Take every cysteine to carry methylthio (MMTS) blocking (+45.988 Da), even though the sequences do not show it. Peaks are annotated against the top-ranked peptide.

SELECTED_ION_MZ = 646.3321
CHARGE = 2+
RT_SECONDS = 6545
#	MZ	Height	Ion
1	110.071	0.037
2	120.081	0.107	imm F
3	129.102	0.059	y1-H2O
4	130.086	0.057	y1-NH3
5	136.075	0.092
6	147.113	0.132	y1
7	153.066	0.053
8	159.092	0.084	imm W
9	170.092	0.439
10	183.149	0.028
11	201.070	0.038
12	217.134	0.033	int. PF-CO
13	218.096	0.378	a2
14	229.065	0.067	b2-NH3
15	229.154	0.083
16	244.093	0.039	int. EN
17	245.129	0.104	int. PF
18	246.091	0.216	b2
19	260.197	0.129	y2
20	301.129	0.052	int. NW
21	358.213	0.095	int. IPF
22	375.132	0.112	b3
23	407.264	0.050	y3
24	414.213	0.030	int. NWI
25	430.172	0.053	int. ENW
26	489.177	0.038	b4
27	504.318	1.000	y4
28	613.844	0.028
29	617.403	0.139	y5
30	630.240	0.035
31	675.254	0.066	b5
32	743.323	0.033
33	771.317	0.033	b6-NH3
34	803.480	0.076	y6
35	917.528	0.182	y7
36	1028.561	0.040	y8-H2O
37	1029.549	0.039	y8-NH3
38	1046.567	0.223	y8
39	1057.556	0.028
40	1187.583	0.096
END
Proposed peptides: {"NMENWIPFLK": 0.99}
PTMs: none
Bond coverage: 8 of 9
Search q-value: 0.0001
Source protein: Bifunctional epoxide hydrolase 2 (Ephx2, P80299)
Taxon: Rattus norvegicus
Measured neutral mass: 1290.650 Da
Stretches of unproven order: N1-M2

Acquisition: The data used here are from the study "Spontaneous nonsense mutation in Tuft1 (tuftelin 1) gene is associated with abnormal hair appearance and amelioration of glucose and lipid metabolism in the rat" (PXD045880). Source species: Rattus norvegicus. Sample conditions: strain: BXH6 recombinant inbred; material: liver; genotype: Tuft1 nonsense mutant. The peptides result from digestion with trypsin. The peptide ions were fragmented by HCD; the mass spectrometer was Orbitrap Exploris 480.